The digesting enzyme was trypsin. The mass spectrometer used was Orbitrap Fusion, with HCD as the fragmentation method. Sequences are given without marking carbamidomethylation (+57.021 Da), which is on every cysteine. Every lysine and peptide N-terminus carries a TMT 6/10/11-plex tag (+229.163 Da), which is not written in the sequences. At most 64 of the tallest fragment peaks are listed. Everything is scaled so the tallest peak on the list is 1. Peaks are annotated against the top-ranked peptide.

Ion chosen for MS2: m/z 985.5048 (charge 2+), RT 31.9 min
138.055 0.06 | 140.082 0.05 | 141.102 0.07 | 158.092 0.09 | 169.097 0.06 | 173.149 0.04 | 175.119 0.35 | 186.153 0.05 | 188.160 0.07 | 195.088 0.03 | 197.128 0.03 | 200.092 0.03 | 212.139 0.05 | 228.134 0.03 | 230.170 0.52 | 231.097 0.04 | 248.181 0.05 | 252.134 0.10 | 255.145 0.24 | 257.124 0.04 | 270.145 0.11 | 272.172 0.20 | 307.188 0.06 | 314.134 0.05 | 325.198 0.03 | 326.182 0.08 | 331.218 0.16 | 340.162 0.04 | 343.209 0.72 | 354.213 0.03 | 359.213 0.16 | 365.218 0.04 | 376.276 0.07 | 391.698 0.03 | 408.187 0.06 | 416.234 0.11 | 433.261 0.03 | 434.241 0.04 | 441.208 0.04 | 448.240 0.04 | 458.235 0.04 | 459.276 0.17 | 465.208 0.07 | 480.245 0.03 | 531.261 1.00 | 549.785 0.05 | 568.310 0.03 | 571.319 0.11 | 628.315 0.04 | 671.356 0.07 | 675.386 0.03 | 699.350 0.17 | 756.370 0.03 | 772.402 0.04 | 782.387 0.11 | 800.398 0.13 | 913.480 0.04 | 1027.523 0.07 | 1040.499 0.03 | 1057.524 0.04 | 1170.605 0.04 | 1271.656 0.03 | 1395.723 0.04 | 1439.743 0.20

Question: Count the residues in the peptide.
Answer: 17 amino acid residues.

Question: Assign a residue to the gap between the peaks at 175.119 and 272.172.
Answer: Taking the difference yields 97.053, in agreement with proline (P), residue mass 97.053.

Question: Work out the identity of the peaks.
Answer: 175.12 -> y1 +R, 272.17 -> y2 +P, 343.21 -> y3 +A, 458.24 -> y4 +D, 571.32 -> y5 +I, 1057.52 -> y10, 1170.61 -> y11 +I, 1271.66 -> y12 +T, 1439.74 -> y14 +PA, 359.21 -> b1 +E, 416.23 -> b2 +G, 531.26 -> b3 +D, 628.32 -> b4 +P, 699.35 -> b5 +A, 800.40 -> b6 +T, 913.48 -> b7 +I, 1027.52 -> b8 +N, 158.09 -> y1-NH3, 255.15 -> y2-NH3, 325.20 -> y3-H2O, 326.18 -> y3-NH3, 441.21 -> y4-NH3, 1040.50 -> y10-NH3, 782.39 -> b6-H2O, 331.22 -> a1, 671.36 -> a5, 772.40 -> a6, 141.10 -> internal PA-CO, 169.10 -> internal PA, 228.13 -> internal IN, 231.10 -> internal TE, 252.13 -> internal PAT-H2O, 257.12 -> internal NAA, 270.15 -> internal PAT, 568.31 -> internal PATINA, 230.17 -> tag ion

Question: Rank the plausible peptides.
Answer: EGDPATINAATEIDAPR, 99%

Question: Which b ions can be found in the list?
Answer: b1, b2, b3, b4, b5, b6, b7 and b8.

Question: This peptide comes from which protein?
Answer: Tenascin (Tnc, A0A8I6ARC1), residues 973 to 989; number of other genes with the same peptide: 1.

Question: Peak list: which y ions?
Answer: y1, y2, y3, y4, y5, y10, y11, y12 and y14.

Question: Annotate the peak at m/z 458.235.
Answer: m/z: 458.235 | Ion: y4 | Description: the last 4 residues (DAPR), charge 1+